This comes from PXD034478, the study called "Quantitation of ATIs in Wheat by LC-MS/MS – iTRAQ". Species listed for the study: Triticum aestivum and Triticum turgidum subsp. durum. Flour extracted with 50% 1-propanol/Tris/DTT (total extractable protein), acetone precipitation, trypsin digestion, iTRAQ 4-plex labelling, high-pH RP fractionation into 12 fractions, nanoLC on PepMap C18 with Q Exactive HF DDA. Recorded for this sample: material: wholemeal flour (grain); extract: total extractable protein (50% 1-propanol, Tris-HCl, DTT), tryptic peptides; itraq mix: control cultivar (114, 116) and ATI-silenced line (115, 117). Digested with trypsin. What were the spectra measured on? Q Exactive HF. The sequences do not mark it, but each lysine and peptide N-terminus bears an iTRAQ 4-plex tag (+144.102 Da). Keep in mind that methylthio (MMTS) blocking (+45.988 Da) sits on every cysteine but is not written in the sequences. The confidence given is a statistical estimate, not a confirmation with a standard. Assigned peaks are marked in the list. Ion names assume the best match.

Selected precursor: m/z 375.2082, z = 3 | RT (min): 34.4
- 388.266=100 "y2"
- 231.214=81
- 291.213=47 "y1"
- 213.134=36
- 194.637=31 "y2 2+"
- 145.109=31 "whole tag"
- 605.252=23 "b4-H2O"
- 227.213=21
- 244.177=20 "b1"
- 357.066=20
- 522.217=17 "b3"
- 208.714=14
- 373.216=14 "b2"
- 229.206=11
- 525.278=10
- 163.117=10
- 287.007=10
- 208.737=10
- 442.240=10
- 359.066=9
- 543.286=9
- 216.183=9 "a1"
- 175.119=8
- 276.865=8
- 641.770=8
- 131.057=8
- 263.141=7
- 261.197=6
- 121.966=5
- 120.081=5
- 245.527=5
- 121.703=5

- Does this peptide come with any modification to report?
  Negative.

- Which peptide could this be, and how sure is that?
  VECTIPK
ID confidence: 95%
Other contenders: none found

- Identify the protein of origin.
  glutamate dehydrogenase [NAD(P)(+)] (TRITD_2Bv1G193400, A0A9R1RQJ2, Triticum turgidum), residues 150 to 156 (other genes whose proteins hold it: 10).